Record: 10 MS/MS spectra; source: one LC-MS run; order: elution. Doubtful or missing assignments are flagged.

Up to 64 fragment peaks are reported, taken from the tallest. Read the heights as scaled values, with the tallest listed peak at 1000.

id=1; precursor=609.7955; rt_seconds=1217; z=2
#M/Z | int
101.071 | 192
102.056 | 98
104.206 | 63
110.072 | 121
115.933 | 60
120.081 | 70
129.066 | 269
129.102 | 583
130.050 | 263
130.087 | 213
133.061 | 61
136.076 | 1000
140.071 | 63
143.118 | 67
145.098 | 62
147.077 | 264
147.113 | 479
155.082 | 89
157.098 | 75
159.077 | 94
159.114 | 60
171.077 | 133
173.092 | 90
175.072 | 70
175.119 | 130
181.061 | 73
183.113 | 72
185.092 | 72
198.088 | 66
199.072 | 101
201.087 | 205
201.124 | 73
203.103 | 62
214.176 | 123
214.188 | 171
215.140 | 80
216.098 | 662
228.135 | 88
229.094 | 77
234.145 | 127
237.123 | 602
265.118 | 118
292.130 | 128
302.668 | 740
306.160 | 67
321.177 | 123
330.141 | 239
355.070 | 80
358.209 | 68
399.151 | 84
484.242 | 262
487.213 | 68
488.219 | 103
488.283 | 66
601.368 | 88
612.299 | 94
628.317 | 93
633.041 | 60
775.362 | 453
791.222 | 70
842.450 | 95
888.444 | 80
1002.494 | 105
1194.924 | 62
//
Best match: TNNLYQYSSK with an M+1 precursor
Confidence: 99%
Modifications: none
Theoretical neutral mass: 1216.5724 Da
Cleavages seen: 8 of 9
Order not fixed by the main ion series: T1-N2
Annotated peaks: 147.11 = y(1)+ | 234.15 = y(2)+ | 321.18 = y(3)+ | 484.24 = y(4)+ | 612.30 = y(5)+ | 775.36 = y(6)+ | 888.44 = y(7)+ | 1002.49 = y(8)+ | 216.10 = b(2)+ | 330.14 = b(3)+ | 129.10 = y(1)-H2O+ | 130.09 = y(1)-NH3+ | 198.09 = b(2)-H2O+ | 199.07 = b(2)-NH3+ | 101.07 = imm. Q | 136.08 = imm. Y

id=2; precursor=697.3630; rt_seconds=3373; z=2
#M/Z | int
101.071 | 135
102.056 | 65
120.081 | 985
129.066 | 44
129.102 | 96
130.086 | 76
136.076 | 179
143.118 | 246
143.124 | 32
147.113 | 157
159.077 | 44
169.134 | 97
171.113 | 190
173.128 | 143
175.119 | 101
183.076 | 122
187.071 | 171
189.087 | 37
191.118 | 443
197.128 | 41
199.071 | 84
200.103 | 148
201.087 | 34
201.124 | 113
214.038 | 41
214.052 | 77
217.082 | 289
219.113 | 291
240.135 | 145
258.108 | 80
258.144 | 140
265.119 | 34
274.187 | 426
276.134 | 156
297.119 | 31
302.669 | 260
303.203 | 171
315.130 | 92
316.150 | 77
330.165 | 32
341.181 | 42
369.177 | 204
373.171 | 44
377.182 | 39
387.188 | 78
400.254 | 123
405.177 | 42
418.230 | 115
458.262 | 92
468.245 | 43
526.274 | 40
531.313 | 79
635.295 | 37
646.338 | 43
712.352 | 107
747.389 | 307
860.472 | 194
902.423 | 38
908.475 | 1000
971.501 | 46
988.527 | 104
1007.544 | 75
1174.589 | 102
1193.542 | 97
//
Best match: FAGEQITDIDGVK with an M+1 precursor
Confidence: 90%
Modifications: none
Theoretical neutral mass: 1391.6933 Da
Cleavages seen: 10 of 12
Order not fixed by the main ion series: F1-A2, G11-V12
Annotated peaks: 147.11 = y(1)+ | 303.20 = y(3)+ | 418.23 = y(4)+ | 531.31 = y(5)+ | 646.34 = y(6)+ | 747.39 = y(7)+ | 860.47 = y(8)+ | 988.53 = y(9)+ | 1174.59 = y(11)+ | 219.11 = b(2)+ | 276.13 = b(3)+ | 405.18 = b(4)+ | 129.10 = y(1)-H2O+ | 130.09 = y(1)-NH3+ | 971.50 = y(9)-NH3+ | 191.12 = a(2)+ | 377.18 = a(4)+ | 258.11 = int. AGE | 297.12 = int. GEQ-H2O | 315.13 = int. GEQ | 330.17 = int. ITD | 101.07 = imm. Q | 102.06 = imm. E | 120.08 = imm. F

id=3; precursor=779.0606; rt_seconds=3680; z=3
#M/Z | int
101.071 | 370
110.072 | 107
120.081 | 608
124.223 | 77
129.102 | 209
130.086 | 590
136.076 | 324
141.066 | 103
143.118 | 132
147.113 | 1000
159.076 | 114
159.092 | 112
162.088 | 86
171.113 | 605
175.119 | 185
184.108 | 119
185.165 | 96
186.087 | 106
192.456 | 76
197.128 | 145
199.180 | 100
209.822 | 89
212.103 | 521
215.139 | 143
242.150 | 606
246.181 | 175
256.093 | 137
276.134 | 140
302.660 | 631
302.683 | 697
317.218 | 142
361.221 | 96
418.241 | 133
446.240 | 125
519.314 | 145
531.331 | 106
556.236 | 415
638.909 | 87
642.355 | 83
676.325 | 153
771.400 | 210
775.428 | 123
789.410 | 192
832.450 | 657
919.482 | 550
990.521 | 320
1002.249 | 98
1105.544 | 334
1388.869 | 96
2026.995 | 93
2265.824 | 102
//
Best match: IGAFGLTEPNAGTDASGQQTTAVK with an M+1 precursor
Confidence: 95%
Modifications: none
Theoretical neutral mass: 2333.1499 Da
Cleavages seen: 13 of 23
Order not fixed by the main ion series: I1-G2, F4-G5, L6-E8, P9-T13
Annotated peaks: 147.11 = y(1)+ | 246.18 = y(2)+ | 317.22 = y(3)+ | 519.31 = y(5)+ | 775.43 = y(7)+ | 832.45 = y(8)+ | 919.48 = y(9)+ | 990.52 = y(10)+ | 1105.54 = y(11)+ | 171.11 = b(2)+ | 242.15 = b(3)+ | 446.24 = b(5)+ | 789.41 = b(8)+ | 129.10 = y(1)-H2O+ | 130.09 = y(1)-NH3+ | 642.36 = b(7)-H2O+ | 771.40 = b(8)-H2O+ | 143.12 = a(2)+ | 418.24 = a(5)+ | 141.07 = int. GT-H2O | 159.08 = int. GT | 184.11 = int. PN-CO | 186.09 = int. NA | 197.13 = int. LT-H2O | 212.10 = int. PN | 215.14 = int. LT | 276.13 = int. GAF | 556.24 = int. PNAGTD | 101.07 = imm. Q | 120.08 = imm. F

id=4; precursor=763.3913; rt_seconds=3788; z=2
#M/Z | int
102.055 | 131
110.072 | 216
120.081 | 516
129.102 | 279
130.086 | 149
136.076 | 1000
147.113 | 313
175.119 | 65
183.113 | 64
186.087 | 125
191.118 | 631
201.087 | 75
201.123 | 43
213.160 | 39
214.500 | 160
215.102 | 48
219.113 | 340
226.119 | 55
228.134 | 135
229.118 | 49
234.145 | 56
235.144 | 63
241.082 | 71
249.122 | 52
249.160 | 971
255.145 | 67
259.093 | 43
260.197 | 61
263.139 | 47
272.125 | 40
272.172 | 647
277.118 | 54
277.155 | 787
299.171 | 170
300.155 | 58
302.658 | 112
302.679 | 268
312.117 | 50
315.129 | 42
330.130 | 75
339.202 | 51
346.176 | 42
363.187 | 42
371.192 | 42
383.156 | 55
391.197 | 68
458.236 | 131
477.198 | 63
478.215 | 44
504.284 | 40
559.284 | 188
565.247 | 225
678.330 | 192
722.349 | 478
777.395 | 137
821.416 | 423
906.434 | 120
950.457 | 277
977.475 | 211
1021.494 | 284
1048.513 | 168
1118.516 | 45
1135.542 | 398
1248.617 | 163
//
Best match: LYLNAEVYTGEPR with an M+1 precursor
Confidence: 99%
Modifications: none
Theoretical neutral mass: 1523.7620 Da
Cleavages seen: 10 of 12
Order not fixed by the main ion series: L1-Y2, G10-E11
Annotated peaks: 175.12 = y(1)+ | 272.17 = y(2)+ | 458.24 = y(4)+ | 559.28 = y(5)+ | 722.35 = y(6)+ | 821.42 = y(7)+ | 950.46 = y(8)+ | 1021.49 = y(9)+ | 1135.54 = y(10)+ | 1248.62 = y(11)+ | 277.16 = b(2)+ | 504.28 = b(4)+ | 255.15 = y(2)-NH3+ | 1118.52 = y(10)-NH3+ | 249.16 = a(2)+ | 186.09 = int. NA | 201.09 = int. AE | 201.12 = int. EV-CO | 228.13 = int. LN | 229.12 = int. EV | 235.14 = int. VY-CO | 263.14 = int. VY | 299.17 = int. LNA | 300.16 = int. AEV | 315.13 = int. NAE | 391.20 = int. YLN | 102.06 = imm. E | 136.08 = imm. Y

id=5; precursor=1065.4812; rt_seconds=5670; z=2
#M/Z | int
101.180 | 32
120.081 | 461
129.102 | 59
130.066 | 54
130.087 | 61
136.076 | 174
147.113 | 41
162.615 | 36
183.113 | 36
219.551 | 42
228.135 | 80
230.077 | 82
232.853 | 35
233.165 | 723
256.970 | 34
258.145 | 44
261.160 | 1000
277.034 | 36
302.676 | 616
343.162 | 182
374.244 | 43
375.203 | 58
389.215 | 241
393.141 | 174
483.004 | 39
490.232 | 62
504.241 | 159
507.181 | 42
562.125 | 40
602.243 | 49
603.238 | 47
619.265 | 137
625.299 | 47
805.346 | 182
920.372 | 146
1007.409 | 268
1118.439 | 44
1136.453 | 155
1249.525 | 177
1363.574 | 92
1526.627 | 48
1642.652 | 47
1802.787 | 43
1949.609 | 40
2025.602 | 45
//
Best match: LFINDYNLESDWDDNQK with an M+1 precursor
Confidence: 98%
Modifications: none
Theoretical neutral mass: 2127.9385 Da
Cleavages seen: 13 of 16
Order not fixed by the main ion series: L1-F2, N4-D5, N15-Q16
Annotated peaks: 147.11 = y(1)+ | 389.22 = y(3)+ | 504.24 = y(4)+ | 619.27 = y(5)+ | 805.35 = y(6)+ | 920.37 = y(7)+ | 1007.41 = y(8)+ | 1136.45 = y(9)+ | 1249.53 = y(10)+ | 1363.57 = y(11)+ | 1526.63 = y(12)+ | 261.16 = b(2)+ | 374.24 = b(3)+ | 129.10 = y(1)-H2O+ | 130.09 = y(1)-NH3+ | 258.15 = y(2)-NH3+ | 602.24 = y(5)-NH3+ | 1118.44 = y(9)-H2O+ | 233.17 = a(2)+ | 228.14 = int. IN | 230.08 = int. ND | 343.16 = int. IND | 375.20 = int. FIN | 393.14 = int. NDY | 490.23 = int. FIND | 507.18 = int. NDYN | 120.08 = imm. F | 136.08 = imm. Y

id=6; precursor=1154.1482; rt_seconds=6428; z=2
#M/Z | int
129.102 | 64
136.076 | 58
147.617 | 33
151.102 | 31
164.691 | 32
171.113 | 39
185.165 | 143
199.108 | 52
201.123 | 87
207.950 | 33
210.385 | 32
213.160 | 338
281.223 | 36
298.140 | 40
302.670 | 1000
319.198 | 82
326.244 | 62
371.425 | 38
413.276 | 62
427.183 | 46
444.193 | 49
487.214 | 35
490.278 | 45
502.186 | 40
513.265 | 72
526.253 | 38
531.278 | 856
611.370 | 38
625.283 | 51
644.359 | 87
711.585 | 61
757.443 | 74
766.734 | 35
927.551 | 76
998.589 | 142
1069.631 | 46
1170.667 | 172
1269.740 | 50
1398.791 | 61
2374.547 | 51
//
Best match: VLISPTPAEEVTAAGIIIPDTAK with an M+1 precursor
Confidence: 99%
Modifications: none
Theoretical neutral mass: 2305.2781 Da
Cleavages seen: 14 of 22
Order not fixed by the main ion series: V1-L2, P5-T6, P7-E9, G15-I16, P19-D20, T21-K23
Annotated peaks: 319.20 = y(3)+ | 531.28 = y(5)+ | 644.36 = y(6)+ | 757.44 = y(7)+ | 927.55 = y(9)+ | 998.59 = y(10)+ | 1069.63 = y(11)+ | 1170.67 = y(12)+ | 1269.74 = y(13)+ | 1398.79 = y(14)+ | 213.16 = b(2)+ | 326.24 = b(3)+ | 413.28 = b(4)+ | 611.37 = b(6)+ | 129.10 = y(1)-H2O+ | 201.12 = y(2)-NH3+ | 513.27 = y(5)-H2O+ | 185.17 = a(2)+ | 171.11 = int. GI | 199.11 = int. PT | 298.14 = int. PAE | 427.18 = int. PAEE | 526.25 = int. PAEEV | 625.28 = int. PTPAEE

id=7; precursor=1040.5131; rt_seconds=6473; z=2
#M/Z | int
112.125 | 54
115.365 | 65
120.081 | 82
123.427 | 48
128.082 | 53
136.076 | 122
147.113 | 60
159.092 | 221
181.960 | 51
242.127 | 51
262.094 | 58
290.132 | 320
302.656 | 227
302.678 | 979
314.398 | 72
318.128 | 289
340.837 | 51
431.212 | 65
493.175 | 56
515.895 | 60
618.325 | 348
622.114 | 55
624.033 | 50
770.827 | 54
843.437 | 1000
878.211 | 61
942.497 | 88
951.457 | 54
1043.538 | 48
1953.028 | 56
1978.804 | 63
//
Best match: WMLFDGGTQTVPGAPSTWK with an M+1 precursor
Confidence: 90%
Modifications: none
Theoretical neutral mass: 2077.9931 Da
Cleavages seen: 6 of 18
Order not fixed by the main ion series: W1-M2, F4-T10, P12-A14, P15-W18
Annotated peaks: 147.11 = y(1)+ | 618.33 = y(5)+ | 843.44 = y(8)+ | 942.50 = y(9)+ | 318.13 = b(2)+ | 431.21 = b(3)+ | 290.13 = a(2)+ | 120.08 = imm. F | 159.09 = imm. W

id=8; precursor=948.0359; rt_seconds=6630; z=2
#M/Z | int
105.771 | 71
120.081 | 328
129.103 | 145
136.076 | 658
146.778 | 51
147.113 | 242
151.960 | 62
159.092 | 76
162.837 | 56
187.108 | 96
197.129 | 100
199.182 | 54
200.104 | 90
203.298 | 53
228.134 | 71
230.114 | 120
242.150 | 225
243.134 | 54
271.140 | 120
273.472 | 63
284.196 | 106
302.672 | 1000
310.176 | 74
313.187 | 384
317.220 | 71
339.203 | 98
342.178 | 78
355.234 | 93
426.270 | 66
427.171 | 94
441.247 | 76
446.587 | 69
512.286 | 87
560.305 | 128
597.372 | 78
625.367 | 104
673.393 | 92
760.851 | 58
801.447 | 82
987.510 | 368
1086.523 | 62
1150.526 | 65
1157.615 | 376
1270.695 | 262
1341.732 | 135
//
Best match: IGIAAQALGLGEGAVNE[Methyl]AVK
Confidence: 20%
Competing matches: IGIAAQALGLGE[Methyl]GAVNEAVK [15%]
Annotated peaks (first sequence): 147.11 = y(1)+ | 317.22 = y(3)+ | 673.39 = y(6)+ | 801.45 = y(8)+ | 987.51 = y(10)+ | 1157.62 = y(12)+ | 1270.70 = y(13)+ | 1341.73 = y(14)+ | 284.20 = b(3)+ | 355.23 = b(4)+ | 426.27 = b(5)+ | 625.37 = b(7)+ | 129.10 = y(1)-H2O+ | 597.37 = a(7)+ | 228.13 = int. GLG | 242.15 = int. GIA | 271.14 = int. AAQ | 313.19 = int. QAL | 342.18 = int. AAQA

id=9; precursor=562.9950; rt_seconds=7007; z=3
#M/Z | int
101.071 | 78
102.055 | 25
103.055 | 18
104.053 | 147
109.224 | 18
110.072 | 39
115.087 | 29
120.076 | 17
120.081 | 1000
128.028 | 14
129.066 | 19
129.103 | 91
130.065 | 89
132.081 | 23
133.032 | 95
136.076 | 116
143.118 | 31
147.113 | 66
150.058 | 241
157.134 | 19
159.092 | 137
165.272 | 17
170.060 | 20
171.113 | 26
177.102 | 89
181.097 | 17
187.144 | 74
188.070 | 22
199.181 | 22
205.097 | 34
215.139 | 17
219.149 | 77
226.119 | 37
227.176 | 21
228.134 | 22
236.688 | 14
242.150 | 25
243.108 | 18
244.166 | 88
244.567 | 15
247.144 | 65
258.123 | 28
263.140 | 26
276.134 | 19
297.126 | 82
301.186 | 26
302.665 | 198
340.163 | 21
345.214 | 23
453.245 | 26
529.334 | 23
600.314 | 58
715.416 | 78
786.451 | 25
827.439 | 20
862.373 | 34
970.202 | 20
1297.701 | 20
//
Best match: VFTIQPTLAWAITPK with an M+1 precursor
Confidence: 90%
Modifications: none
Theoretical neutral mass: 1684.9552 Da
Cleavages seen: 7 of 14
Order not fixed by the main ion series: V1-F2, T3-L8, A11-I12
Annotated peaks: 147.11 = y(1)+ | 244.17 = y(2)+ | 345.21 = y(3)+ | 529.33 = y(5)+ | 715.42 = y(6)+ | 786.45 = y(7)+ | 247.14 = b(2)+ | 129.10 = y(1)-H2O+ | 219.15 = a(2)+ | 187.14 = int. TI-CO | 215.14 = int. TI | 226.12 = int. QP | 242.15 = int. IQ | 258.12 = int. AW | 101.07 = imm. Q | 120.08 = imm. F | 159.09 = imm. W

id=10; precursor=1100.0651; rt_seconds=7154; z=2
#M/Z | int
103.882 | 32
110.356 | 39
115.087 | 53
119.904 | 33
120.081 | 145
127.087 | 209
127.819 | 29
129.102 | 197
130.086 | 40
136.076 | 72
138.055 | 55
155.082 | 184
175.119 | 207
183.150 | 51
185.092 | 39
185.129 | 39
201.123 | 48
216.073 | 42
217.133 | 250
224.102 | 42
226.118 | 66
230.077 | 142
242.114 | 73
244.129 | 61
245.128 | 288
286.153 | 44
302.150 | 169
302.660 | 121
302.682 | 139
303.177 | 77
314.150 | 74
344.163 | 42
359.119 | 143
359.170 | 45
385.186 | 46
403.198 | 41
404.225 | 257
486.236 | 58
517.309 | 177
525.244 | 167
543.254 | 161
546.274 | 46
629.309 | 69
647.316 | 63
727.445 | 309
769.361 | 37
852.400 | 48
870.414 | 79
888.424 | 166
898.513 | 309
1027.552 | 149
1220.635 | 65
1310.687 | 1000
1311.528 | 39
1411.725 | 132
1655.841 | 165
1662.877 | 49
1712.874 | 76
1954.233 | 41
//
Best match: GPSPFGPFTPWEGNPILTQR with an M+1 precursor
Confidence: 99%
Modifications: none
Theoretical neutral mass: 2197.0956 Da
Cleavages seen: 13 of 19
Order not fixed by the main ion series: G1-P2, P4-F5, P7-F8, P10-W11, G13-N14, P15-I16
Annotated peaks: 175.12 = y(1)+ | 303.18 = y(2)+ | 404.23 = y(3)+ | 517.31 = y(4)+ | 727.45 = y(6)+ | 898.51 = y(8)+ | 1027.55 = y(9)+ | 1310.69 = y(11)+ | 1411.73 = y(12)+ | 1655.84 = y(14)+ | 1712.87 = y(15)+ | 155.08 = b(2)+ | 242.11 = b(3)+ | 486.24 = b(5)+ | 543.25 = b(6)+ | 888.42 = b(9)+ | 286.15 = y(2)-NH3+ | 224.10 = b(3)-H2O+ | 525.24 = b(6)-H2O+ | 769.36 = b(8)-H2O+ | 870.41 = b(9)-H2O+ | 127.09 = a(2)+ | 185.09 = int. PS | 217.13 = int. PF-CO | 245.13 = int. PF | 302.15 = int. PFG | 385.19 = int. TPW | 403.20 = int. GPFT | 546.27 = int. PFGPF | 629.31 = int. PFTPW | 647.32 = int. PFGPFT | 120.08 = imm. F

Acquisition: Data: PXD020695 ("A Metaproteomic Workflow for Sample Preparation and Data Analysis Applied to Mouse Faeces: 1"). Conditions of this sample: organism: mouse gut metagenome; material: faeces. Digestion: trypsin. Acquired on Q Exactive HF with HCD.